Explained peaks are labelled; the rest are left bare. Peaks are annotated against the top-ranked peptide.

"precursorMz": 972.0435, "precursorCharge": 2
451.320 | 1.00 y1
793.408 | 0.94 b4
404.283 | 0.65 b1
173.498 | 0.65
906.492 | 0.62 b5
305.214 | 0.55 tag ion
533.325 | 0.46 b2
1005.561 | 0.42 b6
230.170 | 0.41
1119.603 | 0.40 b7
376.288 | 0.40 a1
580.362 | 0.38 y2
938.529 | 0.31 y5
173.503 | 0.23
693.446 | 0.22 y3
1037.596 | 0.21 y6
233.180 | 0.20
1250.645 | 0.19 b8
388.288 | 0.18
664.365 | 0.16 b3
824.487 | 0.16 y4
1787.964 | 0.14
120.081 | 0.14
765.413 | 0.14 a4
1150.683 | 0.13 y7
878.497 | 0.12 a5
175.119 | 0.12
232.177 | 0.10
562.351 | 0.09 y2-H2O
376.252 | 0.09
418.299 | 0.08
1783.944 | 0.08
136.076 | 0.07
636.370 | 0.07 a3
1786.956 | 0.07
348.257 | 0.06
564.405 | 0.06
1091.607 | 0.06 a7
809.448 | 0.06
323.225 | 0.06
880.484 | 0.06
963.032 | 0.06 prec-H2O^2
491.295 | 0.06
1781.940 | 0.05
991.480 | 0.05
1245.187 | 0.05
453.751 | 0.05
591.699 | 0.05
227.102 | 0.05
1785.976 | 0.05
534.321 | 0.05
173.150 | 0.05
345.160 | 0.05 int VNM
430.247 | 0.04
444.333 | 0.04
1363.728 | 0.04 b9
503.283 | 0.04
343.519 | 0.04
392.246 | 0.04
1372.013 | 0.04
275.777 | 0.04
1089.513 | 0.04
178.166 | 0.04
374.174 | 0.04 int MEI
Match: (+304.21)-VEMEIVNMLEK(+304.21) [almost certain]
Modifications: a TMTpro tag on the N-terminus and a TMTpro tag on K11 | Monoisotopic mass: 1942.0765 Da | Precursor error: -2.1 ppm | Matched intensity: 68% | Bonds covered: 10 of 10 | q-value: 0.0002 | Species: Rattus norvegicus | Neutral mass: 1942.072 Da

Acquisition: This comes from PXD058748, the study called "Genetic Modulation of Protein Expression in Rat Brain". Taxonomy: Rattus norvegicus. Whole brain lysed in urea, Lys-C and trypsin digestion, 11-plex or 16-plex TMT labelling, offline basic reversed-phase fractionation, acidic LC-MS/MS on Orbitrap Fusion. Experimental condition: material: whole brain. The protease here was trypsin. Acquisition details: instrument Orbitrap Fusion, fragmentation HCD.